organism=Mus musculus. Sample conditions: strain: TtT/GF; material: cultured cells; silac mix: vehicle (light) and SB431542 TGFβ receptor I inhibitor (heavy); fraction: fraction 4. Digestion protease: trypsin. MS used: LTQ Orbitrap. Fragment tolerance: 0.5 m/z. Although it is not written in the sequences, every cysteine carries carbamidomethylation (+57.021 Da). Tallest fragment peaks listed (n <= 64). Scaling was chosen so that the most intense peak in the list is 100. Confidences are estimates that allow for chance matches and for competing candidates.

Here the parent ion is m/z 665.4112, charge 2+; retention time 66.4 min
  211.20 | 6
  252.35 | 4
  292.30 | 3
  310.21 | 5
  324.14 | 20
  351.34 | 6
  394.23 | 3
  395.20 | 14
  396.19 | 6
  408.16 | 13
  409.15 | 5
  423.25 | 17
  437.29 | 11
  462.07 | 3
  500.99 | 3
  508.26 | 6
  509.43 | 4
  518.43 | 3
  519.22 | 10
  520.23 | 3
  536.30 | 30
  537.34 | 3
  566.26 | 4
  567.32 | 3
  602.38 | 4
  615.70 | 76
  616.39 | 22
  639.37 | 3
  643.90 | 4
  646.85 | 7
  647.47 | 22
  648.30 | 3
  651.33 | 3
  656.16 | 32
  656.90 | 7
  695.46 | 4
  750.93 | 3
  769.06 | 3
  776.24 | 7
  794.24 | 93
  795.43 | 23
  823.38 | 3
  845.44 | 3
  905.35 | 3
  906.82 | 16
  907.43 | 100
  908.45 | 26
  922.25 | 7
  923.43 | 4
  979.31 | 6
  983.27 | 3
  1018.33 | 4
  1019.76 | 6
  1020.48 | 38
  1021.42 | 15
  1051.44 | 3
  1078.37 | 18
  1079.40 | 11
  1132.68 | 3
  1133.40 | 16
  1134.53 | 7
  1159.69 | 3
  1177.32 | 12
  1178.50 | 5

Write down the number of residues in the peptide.
Peptide length = 12 residues.

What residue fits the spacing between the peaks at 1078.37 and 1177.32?
That is a gap of 98.95, so it matches valine (V) (residue mass 99.07).

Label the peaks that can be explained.
310.21: b3
324.14: y6-H2O²⁺
351.34: y3
395.20: a4
408.16: y4
409.15: y4 iso1
423.25: b4
508.26: a5
519.22: y5-NH3 or b5-NH3
536.30: b5 or y5
615.70: y11²⁺
656.16: precursor-H2O²⁺
794.24: y7
795.43: y7 iso1
905.35: b8-NH3
907.43: y8
908.45: y8 iso1
922.25: b8
923.43: b8 iso1
979.31: b9
1020.48: y9
1021.42: y9 iso1
1078.37: b10
1079.40: b10 iso1
1133.40: y10
1134.53: y10 iso1
1159.69: b11-H2O
1177.32: b11
1178.50: b11 iso1

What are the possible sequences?
#1 VPLLLEEQGVVK[+6.0201]: 99%

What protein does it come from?
CTP synthase 2 (Ctps2, P70303), residues 253 to 264.

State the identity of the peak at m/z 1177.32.
m/z 1177.32 is b11: the first 11 residues (VPLLLEEQGVV), charge 1+.

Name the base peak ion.
At m/z 907.43: y8, corresponding to the last 8 residues (LEEQGVVK), charge 1+.

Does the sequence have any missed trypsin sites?
There are none.